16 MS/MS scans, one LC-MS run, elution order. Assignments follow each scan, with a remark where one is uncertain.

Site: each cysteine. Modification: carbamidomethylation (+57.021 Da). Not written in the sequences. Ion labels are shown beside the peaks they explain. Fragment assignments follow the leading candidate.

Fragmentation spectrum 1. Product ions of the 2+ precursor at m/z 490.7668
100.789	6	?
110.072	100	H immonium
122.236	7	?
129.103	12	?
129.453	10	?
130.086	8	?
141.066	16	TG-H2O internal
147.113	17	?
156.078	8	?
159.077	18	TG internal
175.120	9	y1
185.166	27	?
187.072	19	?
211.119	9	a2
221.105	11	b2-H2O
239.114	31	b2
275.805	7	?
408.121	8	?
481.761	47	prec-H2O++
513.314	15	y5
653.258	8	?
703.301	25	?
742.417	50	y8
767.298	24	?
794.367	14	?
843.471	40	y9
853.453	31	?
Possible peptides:
#1 HTGATPIAGR: strong, 85%

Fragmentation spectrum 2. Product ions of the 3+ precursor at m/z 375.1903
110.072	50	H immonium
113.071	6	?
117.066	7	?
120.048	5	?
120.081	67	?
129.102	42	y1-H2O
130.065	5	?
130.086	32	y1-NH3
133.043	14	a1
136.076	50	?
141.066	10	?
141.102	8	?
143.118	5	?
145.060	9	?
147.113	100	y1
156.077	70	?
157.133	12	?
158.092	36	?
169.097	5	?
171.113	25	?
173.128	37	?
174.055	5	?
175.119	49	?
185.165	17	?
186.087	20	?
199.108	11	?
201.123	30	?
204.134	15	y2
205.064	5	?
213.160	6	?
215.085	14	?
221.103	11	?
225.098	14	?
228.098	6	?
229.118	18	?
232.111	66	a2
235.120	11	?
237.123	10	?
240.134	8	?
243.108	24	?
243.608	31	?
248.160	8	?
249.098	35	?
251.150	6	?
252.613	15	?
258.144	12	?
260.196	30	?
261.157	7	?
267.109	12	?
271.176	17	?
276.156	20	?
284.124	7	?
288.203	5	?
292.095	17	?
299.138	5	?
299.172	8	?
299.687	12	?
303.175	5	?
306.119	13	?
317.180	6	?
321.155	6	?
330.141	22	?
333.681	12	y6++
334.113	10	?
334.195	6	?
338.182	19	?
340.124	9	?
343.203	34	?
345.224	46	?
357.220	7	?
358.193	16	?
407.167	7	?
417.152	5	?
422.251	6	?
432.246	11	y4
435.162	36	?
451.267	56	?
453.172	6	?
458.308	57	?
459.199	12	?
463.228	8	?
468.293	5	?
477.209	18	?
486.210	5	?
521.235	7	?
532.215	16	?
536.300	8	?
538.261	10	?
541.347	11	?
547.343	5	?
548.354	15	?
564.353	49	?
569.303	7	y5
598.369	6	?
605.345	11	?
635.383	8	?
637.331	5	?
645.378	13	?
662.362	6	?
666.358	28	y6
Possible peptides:
#1 CVPTPHLDGK: moderate, 70%

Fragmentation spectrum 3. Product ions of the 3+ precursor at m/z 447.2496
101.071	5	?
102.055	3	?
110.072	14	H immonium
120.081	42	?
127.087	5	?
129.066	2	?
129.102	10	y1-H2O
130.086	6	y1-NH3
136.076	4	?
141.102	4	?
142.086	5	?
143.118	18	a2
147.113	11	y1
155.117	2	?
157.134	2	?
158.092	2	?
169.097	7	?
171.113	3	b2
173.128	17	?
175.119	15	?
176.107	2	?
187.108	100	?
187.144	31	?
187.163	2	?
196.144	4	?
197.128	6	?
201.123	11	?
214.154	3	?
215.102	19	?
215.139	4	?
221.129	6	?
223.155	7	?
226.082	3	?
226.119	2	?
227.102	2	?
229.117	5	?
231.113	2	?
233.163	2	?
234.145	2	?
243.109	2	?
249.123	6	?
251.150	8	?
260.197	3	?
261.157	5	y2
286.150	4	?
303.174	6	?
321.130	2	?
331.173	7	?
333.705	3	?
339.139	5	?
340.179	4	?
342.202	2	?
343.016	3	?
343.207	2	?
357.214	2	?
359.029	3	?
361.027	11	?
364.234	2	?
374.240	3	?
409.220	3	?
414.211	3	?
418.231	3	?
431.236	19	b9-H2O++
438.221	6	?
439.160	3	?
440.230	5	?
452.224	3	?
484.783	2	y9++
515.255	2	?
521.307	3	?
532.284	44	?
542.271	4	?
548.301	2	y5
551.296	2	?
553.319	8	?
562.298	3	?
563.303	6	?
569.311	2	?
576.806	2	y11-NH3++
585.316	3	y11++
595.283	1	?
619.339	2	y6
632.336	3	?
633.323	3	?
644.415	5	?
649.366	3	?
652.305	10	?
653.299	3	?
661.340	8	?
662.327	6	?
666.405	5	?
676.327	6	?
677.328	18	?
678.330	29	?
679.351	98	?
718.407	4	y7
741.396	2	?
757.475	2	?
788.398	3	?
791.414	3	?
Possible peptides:
#1 GLSNHIVASTVNK: moderate, 80%

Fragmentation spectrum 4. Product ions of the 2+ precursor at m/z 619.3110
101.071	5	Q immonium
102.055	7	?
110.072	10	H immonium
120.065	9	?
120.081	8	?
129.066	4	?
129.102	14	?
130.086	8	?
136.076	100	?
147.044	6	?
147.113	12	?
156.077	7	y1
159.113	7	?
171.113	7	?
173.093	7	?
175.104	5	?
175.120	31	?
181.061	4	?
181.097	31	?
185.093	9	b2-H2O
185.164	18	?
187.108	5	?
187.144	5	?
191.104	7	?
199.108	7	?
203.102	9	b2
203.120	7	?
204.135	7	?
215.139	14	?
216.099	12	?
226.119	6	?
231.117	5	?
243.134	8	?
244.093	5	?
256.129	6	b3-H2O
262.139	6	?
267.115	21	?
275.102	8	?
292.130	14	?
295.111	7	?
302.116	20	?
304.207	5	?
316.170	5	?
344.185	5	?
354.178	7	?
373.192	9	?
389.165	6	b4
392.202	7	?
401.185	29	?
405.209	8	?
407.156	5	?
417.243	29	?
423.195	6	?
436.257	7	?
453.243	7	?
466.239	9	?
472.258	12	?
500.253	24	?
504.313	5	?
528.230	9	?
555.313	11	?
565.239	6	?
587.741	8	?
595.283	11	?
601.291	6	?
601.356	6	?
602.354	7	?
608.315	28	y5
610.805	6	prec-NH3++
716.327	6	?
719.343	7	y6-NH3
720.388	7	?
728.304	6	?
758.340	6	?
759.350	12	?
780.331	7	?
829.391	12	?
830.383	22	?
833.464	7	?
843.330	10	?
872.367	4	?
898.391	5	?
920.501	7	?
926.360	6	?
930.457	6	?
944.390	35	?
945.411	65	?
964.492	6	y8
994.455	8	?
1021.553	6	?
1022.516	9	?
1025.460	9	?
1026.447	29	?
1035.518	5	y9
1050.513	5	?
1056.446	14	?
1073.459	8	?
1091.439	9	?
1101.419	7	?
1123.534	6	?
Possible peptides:
#1 TTADLQPQQVH: moderate, 70%

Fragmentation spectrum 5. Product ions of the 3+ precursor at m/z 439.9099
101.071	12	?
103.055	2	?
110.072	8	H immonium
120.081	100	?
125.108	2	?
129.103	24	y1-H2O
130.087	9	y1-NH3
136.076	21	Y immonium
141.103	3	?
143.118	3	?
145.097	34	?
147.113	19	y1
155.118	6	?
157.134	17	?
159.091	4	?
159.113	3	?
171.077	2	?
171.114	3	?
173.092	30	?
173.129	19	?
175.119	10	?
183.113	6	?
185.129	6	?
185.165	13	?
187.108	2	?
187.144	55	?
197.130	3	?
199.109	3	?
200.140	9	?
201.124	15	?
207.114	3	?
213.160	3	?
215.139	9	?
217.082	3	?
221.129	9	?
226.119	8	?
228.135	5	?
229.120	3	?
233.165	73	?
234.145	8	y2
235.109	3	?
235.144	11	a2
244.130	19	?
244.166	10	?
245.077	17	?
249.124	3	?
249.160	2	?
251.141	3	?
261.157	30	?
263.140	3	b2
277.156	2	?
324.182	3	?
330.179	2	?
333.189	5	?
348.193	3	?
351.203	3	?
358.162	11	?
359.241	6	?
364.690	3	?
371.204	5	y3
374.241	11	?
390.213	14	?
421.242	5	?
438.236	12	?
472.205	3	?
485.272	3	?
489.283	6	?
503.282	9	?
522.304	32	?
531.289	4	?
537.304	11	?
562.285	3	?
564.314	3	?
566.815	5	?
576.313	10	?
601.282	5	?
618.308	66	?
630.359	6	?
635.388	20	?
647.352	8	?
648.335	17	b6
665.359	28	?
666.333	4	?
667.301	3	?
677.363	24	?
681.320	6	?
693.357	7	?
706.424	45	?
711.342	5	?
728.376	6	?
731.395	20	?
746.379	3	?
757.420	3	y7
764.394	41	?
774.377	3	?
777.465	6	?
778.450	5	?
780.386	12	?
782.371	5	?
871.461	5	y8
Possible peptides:
#1 VYALNSSLVHSK: moderate, 65%

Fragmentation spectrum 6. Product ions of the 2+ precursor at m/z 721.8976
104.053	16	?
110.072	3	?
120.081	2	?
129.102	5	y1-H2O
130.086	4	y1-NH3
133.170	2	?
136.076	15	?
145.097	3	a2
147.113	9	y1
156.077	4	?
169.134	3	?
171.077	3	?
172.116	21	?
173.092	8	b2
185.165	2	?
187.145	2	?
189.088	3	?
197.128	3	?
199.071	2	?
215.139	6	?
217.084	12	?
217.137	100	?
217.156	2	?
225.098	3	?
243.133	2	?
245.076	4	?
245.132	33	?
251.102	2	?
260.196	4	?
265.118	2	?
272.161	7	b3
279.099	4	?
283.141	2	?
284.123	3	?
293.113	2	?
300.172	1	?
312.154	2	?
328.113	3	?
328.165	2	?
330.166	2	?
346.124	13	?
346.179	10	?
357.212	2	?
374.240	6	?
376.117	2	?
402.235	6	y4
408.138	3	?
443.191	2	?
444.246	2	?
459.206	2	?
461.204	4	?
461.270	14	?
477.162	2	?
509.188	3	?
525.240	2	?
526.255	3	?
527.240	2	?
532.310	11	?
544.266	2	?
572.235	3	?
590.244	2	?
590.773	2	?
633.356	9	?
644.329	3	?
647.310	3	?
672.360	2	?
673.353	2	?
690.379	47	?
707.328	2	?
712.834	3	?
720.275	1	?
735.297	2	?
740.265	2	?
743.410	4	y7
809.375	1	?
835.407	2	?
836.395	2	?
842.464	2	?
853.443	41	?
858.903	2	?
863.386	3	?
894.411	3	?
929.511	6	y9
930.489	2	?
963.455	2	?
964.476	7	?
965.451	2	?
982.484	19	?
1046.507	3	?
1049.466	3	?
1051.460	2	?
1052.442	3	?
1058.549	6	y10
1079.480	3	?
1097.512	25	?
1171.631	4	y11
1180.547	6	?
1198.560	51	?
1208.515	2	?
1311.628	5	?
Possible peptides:
#1 TAVIESVVNQPTGK: strong, 90%

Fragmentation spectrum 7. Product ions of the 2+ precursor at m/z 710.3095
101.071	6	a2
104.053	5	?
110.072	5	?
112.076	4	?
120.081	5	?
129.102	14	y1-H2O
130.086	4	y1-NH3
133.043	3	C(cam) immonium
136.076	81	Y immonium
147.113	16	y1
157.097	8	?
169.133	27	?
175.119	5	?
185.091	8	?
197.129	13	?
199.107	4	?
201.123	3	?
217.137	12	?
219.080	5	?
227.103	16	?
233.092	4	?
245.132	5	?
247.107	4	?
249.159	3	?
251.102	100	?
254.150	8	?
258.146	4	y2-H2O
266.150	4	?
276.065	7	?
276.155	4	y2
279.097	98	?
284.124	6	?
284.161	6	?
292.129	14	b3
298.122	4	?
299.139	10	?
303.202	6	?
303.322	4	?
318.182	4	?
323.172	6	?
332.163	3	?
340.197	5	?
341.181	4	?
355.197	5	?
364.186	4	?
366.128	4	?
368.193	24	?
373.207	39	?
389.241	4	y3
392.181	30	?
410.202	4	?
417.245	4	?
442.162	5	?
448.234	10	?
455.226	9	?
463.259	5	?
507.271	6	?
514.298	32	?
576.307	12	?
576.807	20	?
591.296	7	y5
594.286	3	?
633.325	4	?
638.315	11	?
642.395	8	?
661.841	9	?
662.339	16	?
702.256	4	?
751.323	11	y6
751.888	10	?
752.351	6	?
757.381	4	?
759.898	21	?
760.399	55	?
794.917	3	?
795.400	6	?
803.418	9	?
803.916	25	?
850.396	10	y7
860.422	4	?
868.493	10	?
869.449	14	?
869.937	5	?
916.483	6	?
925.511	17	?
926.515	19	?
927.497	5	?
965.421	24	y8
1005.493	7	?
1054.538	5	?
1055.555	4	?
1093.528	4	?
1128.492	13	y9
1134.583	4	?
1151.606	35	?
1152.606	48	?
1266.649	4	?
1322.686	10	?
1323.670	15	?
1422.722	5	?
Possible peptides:
#1 GAYYDVCSDIEK: very strong, 98%

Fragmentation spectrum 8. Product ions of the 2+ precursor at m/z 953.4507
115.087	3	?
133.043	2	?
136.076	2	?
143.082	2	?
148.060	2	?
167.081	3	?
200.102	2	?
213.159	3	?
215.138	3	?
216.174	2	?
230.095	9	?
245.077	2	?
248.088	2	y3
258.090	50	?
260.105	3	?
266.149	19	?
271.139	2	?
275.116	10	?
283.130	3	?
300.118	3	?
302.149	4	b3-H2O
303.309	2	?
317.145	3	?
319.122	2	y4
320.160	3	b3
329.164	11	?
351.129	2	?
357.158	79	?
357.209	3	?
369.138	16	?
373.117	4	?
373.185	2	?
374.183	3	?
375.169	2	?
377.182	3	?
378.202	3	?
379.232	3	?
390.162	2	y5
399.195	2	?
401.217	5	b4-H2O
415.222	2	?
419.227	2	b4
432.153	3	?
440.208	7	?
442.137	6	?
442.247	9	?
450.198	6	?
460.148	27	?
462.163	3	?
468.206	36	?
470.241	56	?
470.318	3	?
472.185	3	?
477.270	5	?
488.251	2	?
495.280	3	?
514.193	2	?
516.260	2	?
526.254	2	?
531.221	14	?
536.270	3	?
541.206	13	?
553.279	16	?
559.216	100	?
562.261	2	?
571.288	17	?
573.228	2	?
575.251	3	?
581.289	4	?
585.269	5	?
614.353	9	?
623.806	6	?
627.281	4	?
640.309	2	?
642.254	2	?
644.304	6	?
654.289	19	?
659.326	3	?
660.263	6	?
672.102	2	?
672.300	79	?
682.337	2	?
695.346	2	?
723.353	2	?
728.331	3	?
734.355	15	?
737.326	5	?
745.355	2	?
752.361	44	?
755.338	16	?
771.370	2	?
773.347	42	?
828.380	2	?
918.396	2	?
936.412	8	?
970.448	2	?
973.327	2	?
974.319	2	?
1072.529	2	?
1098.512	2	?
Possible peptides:
#1 FATVPTGGASSAAAGAAGAAAGGD: weak, 55%

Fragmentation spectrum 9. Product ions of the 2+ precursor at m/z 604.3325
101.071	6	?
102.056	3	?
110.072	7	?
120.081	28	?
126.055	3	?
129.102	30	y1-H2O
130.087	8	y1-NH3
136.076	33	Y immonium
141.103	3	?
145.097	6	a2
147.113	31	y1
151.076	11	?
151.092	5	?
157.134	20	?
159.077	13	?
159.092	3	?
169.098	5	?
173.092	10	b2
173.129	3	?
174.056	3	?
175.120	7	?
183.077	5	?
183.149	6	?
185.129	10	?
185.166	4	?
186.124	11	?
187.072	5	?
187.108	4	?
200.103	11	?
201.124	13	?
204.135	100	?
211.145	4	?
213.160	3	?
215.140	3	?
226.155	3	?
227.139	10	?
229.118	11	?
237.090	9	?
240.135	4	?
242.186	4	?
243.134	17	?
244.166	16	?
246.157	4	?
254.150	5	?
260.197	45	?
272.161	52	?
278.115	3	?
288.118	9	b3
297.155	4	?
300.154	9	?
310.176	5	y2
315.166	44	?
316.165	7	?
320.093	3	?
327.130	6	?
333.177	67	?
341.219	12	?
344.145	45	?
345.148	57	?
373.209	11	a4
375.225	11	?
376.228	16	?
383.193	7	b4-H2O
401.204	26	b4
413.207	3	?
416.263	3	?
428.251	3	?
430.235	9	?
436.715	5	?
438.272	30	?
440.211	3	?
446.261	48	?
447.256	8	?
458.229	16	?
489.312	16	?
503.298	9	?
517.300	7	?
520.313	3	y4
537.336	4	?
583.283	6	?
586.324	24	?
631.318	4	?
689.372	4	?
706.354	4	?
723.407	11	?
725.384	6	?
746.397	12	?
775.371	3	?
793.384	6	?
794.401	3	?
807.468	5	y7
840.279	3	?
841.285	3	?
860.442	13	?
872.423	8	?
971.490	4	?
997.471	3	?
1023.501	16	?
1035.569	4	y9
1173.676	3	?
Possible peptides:
#1 TADLSLSPIYK: moderate, 65%

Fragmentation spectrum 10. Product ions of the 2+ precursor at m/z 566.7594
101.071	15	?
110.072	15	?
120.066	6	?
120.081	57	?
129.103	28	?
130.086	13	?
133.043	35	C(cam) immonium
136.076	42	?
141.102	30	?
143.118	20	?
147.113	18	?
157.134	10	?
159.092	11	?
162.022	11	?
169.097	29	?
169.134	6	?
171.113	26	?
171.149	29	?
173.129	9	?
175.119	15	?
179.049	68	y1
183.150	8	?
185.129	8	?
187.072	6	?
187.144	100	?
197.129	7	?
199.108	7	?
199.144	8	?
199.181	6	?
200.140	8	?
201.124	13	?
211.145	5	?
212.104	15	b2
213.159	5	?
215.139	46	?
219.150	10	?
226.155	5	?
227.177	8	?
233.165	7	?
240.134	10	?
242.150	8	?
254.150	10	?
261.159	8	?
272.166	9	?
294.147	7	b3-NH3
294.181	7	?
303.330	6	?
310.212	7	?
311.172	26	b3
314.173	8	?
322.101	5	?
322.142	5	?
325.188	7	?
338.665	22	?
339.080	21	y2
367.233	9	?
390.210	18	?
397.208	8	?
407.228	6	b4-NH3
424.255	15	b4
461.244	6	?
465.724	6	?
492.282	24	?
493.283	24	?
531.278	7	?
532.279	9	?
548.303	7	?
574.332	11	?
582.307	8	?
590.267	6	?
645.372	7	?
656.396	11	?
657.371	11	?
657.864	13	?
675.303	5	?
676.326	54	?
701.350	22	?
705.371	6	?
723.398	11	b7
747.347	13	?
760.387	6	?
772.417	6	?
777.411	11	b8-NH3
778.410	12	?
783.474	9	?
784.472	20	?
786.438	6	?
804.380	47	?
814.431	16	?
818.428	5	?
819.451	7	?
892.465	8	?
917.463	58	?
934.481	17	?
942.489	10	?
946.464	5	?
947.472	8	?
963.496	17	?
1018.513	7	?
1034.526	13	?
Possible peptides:
#1 NPVILADACC: strong, 85%

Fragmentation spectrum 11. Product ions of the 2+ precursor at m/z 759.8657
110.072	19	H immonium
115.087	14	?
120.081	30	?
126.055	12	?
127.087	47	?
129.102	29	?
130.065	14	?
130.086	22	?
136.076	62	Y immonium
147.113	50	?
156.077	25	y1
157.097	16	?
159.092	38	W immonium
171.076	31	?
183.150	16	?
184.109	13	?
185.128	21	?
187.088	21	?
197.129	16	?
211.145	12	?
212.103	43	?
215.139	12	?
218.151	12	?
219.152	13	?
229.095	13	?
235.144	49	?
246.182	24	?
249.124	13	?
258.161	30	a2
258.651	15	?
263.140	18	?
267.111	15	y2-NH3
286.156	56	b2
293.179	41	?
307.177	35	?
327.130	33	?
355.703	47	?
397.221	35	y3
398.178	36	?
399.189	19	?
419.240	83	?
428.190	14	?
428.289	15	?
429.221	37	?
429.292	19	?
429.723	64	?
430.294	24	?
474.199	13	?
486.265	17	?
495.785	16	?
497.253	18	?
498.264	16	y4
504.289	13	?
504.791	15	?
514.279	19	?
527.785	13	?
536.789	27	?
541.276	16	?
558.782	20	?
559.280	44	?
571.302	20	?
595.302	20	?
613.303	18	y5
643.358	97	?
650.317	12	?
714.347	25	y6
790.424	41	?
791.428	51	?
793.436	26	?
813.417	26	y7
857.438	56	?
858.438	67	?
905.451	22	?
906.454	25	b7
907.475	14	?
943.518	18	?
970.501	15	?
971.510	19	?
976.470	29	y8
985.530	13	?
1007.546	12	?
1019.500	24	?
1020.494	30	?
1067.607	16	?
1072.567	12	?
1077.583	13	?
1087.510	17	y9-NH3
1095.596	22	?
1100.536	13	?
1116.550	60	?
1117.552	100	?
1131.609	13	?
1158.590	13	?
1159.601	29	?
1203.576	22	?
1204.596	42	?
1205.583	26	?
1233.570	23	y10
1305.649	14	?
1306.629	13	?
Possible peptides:
#1 VWEQYVTDTLQH: strong, 95%

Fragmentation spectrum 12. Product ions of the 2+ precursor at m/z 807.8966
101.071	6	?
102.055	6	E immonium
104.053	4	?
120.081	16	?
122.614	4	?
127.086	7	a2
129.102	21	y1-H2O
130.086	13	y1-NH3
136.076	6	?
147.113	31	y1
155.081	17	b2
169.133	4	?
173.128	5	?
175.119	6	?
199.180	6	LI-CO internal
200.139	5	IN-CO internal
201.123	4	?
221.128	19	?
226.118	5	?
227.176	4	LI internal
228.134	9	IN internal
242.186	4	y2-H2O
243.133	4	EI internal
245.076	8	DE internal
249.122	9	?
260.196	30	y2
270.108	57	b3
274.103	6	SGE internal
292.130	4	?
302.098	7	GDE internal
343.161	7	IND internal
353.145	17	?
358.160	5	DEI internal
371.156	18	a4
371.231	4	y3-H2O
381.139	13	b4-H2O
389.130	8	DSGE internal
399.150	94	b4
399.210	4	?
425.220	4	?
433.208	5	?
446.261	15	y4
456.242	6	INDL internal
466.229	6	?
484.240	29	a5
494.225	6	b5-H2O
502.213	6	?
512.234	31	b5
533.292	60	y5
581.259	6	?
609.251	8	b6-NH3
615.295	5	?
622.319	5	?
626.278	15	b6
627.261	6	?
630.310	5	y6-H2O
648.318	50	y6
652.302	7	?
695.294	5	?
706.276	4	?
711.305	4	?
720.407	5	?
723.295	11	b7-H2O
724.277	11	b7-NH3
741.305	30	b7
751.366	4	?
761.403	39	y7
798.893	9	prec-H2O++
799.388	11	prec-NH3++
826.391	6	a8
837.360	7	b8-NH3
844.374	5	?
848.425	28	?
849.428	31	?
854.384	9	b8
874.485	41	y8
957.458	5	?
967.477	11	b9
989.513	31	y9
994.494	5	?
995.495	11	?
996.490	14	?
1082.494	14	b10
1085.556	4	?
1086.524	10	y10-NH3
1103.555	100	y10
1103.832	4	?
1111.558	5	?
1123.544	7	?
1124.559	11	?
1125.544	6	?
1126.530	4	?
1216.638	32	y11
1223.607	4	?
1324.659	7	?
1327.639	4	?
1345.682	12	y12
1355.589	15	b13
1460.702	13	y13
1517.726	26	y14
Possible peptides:
#1 PGDEINDLIDSGEIK: very strong, 99%

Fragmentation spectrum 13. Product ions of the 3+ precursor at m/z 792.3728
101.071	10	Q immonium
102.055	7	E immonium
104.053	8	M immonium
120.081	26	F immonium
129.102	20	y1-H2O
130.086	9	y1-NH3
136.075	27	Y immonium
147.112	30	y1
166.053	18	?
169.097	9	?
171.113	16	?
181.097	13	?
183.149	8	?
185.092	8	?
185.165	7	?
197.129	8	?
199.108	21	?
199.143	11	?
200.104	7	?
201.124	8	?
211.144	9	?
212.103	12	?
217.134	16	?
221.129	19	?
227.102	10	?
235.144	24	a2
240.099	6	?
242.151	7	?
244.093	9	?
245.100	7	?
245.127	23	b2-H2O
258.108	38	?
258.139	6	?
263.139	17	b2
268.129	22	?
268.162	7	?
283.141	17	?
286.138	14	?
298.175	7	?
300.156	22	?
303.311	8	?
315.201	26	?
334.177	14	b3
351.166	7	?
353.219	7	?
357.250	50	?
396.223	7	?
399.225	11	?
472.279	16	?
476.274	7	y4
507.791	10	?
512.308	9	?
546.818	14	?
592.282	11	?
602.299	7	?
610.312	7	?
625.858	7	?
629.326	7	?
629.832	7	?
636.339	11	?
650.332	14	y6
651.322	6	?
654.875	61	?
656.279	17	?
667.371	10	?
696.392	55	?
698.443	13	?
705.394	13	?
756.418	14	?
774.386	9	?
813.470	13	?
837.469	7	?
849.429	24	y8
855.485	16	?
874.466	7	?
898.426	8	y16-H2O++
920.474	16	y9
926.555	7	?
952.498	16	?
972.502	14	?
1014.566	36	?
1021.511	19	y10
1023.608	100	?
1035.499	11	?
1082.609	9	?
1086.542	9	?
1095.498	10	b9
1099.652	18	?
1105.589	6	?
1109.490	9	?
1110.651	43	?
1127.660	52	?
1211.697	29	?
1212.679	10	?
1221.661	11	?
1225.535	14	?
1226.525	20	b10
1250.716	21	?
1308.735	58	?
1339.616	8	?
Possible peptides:
#1 YVALDFEQEMQTAAQSSSIEK: very strong, 99%

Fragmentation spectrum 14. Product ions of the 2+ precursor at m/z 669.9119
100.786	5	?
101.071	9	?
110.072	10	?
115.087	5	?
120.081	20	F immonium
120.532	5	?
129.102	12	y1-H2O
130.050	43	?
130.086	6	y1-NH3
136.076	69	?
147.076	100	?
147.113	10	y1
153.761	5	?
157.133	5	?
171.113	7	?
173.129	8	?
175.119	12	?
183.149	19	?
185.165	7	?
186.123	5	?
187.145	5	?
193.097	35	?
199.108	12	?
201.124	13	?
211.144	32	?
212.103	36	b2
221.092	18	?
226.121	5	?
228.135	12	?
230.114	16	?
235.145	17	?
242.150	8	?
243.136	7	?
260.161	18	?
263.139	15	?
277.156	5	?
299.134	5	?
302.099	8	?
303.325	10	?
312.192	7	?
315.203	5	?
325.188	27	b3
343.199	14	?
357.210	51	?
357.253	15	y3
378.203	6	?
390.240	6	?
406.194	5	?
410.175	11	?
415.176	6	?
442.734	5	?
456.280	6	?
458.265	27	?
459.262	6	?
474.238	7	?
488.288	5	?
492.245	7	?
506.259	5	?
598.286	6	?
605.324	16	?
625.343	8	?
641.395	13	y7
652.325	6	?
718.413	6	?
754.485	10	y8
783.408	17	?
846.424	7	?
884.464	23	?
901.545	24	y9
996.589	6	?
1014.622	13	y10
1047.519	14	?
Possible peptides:
#1 PNIIFLGGGLPLK: very strong, 99%

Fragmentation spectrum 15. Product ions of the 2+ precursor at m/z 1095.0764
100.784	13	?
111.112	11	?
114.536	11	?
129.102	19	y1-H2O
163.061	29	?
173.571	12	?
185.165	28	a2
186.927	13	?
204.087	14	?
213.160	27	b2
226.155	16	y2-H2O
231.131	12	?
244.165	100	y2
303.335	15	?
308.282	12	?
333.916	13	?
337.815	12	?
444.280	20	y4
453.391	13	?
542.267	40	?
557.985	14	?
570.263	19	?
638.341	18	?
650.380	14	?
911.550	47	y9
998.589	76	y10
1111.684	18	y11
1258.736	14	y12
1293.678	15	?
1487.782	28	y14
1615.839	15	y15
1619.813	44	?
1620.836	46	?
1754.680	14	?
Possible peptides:
#1 IVVDM(ox)QNDFISPLGSLTVPK: strong, 90%

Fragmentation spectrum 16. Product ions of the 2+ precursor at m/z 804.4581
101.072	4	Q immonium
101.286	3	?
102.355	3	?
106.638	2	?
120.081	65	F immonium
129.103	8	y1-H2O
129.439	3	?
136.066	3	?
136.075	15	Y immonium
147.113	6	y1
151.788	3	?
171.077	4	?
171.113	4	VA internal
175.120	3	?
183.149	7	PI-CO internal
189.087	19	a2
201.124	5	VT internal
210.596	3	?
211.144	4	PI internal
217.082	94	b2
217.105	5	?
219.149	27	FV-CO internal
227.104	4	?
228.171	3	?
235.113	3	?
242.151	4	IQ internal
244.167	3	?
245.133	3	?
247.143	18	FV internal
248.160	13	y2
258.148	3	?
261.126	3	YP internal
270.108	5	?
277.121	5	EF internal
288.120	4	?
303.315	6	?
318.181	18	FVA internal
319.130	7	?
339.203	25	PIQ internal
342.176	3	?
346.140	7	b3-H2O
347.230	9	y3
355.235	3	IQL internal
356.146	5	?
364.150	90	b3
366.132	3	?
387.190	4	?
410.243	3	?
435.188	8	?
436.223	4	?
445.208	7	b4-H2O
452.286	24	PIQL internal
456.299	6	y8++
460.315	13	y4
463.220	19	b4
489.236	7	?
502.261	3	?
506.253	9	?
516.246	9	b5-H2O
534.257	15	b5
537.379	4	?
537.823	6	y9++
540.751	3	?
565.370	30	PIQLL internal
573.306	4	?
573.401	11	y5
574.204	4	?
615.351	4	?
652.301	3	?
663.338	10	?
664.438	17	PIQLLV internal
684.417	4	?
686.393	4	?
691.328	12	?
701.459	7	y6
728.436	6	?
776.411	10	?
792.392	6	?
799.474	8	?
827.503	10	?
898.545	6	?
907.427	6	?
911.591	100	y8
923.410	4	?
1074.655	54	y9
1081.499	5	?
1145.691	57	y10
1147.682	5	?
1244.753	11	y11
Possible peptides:
#1 SEFVAYPIQLLVTK: very strong, 99%

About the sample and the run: The proteins were cleaved with trypsin. How were the ions fragmented? By HCD.